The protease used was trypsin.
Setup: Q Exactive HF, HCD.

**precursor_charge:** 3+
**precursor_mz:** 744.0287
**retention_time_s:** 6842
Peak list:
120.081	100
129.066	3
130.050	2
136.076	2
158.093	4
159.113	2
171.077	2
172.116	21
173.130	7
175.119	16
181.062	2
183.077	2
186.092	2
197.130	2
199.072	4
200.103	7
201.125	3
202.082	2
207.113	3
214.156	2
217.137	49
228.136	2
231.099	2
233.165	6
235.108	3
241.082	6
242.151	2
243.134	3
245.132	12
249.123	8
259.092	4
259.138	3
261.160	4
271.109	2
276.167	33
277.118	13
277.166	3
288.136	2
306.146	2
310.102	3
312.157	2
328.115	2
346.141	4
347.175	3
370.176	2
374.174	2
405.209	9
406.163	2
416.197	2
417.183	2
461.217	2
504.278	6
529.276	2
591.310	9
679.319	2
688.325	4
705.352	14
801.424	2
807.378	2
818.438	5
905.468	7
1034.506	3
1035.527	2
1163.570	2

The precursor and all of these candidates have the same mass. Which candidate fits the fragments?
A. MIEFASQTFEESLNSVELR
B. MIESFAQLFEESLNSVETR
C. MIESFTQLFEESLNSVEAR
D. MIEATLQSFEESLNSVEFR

B, namely MIESFAQLFEESLNSVETR.

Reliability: 99%
Fragment ions:
mz,ion
120.081,imm(F)
158.093,y1-NH3
173.130,internal SL-CO
175.119,y1
200.103,internal AQ
201.125,internal SL
202.082,internal NS
207.113,internal SF-CO
214.156,internal QL-CO
217.137,a2
228.136,internal LN
231.099,internal ET
233.165,internal LF-CO
235.108,internal SF
241.082,internal EE-H2O
242.151,internal QL
243.134,internal IE
245.132,b2
249.123,internal FE-CO
259.092,internal EE
259.138,y2-NH3
261.160,internal LF
276.167,y2
277.118,internal FE
288.136,internal SFA-H2O
306.146,internal SFA
347.175,internal FAQ
374.174,b3
405.209,y3
406.163,internal FEE
504.278,y4
591.310,y5
679.319,b6
688.325,y6-NH3
705.352,y6
807.378,b7
818.438,y7
905.468,y8
1034.506,y9